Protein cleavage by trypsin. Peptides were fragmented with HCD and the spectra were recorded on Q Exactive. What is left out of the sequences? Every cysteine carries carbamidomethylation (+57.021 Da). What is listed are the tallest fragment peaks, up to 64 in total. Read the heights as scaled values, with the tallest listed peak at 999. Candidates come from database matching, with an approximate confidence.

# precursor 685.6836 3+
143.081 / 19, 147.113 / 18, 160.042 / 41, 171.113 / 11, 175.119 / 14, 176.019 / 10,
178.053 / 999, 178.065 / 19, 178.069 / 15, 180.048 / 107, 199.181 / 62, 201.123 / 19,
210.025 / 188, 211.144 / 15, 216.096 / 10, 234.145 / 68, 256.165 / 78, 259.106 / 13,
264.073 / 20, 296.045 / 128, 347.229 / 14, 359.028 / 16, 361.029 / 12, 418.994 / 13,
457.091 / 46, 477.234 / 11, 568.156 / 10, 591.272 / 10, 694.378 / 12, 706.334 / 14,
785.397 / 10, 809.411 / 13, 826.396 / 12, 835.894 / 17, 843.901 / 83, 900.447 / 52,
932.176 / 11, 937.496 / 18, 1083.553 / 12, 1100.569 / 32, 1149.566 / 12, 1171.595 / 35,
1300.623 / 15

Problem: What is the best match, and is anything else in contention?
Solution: AAIIGNSQEAYKDAFEISK, probability 99%

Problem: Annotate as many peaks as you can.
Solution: y15++ at 843.90 | b3 at 256.17 | y2 at 234.15 | y16++ at 900.45 | y10 at 1171.60 | y9 at 1100.57 | b2 at 143.08 | y1 at 147.11 | y8 at 937.50 | y3 at 347.23 | y12-NH3++ at 706.33 | int GNS at 259.11 | y7 at 809.41 | y6 at 694.38 | int FEIS at 477.23

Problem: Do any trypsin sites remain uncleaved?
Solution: Uncut after K12; total 1.

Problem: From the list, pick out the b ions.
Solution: b2 and b3.

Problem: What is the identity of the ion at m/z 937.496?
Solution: The ion observed at m/z 937.496 is y8. It represents the last 8 residues (KDAFEISK), charge 1+.